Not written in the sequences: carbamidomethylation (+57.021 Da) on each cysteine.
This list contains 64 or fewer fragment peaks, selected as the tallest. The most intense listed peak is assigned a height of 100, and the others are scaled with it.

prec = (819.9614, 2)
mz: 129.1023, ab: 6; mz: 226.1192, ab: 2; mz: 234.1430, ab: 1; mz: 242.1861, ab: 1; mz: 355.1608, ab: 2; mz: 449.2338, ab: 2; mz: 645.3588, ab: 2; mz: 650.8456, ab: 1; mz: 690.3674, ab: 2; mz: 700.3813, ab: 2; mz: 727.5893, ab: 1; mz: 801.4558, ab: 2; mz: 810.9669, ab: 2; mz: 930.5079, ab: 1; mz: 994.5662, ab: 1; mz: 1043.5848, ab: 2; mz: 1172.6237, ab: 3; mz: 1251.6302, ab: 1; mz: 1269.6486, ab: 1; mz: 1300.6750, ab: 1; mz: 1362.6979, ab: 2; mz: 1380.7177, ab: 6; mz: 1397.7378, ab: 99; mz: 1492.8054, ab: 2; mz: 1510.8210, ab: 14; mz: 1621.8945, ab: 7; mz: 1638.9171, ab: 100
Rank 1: KLPQEIERPVTNSK
Confidence in the match: 99%
Molecular formula: C71H123N21O23
Theoretical neutral mass: 1637.9101 Da
Cleavages seen: 11 of 13
Neutral mass: 1637.908 Da
Fragment matches: 129.1023 -> y1-18 | 226.1192 -> internal-PQ | 234.1430 -> y2 | 242.1861 -> b2 | 355.1608 -> internal-PQE | 449.2338 -> y4 | 645.3588 -> y6 | 650.8456 -> y11(2+) | 690.3674 -> y12-18(2+) | 801.4558 -> y7 | 930.5079 -> y8 | 994.5662 -> b8 | 1043.5848 -> y9 | 1172.6237 -> y10 | 1300.6750 -> y11 | 1380.7177 -> y12-17 | 1397.7378 -> y12 | 1492.8054 -> b13 | 1510.8210 -> y13 | 1638.9171 -> parent

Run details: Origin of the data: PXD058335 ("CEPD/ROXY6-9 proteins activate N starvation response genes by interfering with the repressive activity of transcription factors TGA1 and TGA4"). The sample originates from Arabidopsis thaliana. Conditions of this sample: strain: Col-0; material: root; treatment: biotin 150 µM, 1 h; extract: streptavidin pull-down of biotinylated proteins. Cleaved with trypsin. The instrument used was Q Exactive HF. Fragment m/z values are singly charged equivalents where a charge could be assigned, and as recorded otherwise.